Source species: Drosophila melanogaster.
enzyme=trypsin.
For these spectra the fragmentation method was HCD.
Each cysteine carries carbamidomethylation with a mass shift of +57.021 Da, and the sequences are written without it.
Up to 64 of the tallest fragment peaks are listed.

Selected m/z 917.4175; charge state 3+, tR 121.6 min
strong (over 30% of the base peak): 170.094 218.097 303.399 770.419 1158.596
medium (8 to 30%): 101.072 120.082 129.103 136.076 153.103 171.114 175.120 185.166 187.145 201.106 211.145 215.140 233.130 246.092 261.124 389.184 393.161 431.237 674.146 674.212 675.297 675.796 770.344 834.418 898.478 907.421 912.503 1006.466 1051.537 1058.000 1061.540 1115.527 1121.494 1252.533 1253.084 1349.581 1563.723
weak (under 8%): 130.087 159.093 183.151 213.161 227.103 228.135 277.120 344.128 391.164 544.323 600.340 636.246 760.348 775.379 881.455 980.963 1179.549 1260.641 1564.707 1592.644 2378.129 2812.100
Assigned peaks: no assignments
Peptide matches: no confident match